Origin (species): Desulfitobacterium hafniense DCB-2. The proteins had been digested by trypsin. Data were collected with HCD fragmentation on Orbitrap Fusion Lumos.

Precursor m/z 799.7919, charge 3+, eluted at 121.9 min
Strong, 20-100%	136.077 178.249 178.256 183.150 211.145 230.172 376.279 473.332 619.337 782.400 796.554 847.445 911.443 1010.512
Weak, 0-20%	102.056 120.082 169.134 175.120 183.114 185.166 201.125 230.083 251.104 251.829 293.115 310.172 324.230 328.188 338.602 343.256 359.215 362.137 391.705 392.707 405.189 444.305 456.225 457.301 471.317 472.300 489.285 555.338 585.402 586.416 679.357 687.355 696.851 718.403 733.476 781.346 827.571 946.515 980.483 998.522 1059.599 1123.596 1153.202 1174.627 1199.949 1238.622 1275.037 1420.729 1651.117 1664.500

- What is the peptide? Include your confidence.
    (tmt)-ELM(ox)YEVLDYTVPLLPK(tmt): 0.99

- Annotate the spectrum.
  imm(E) (102.056); imm(Y) (136.077); int TV-H2O (183.114); int PL-CO (183.150); int TV (201.125); int PL (211.145); cleaved tag (230.172); int YE (293.115); int PLL (324.230); int VLD (328.188); b1 (359.215); y1 (376.279); a2 (444.305); b2 (472.300); y2 (473.332); b3-CH4SO (555.338); y3 (586.416); b3 (619.337); b4-CH4SO (718.403); b4 (782.400); y5 (796.554); b5-CH4SO (847.445); b5 (911.443); b6-CH4SO (946.515); b6 (1010.512); b7-CH4SO (1059.599); b7 (1123.596); b8-CH4SO (1174.627); b8 (1238.622)

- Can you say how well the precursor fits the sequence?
  The deviation from the calculated m/z of 799.7846 is +9.2 ppm.

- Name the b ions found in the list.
  b1, b2, b3, b4, b5, b6, b7 and b8.

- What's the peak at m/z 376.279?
  The ion y1 gives the peak at m/z 376.279; it corresponds to the last residue (K), charge 1+.

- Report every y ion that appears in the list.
  y1, y2, y3 and y5.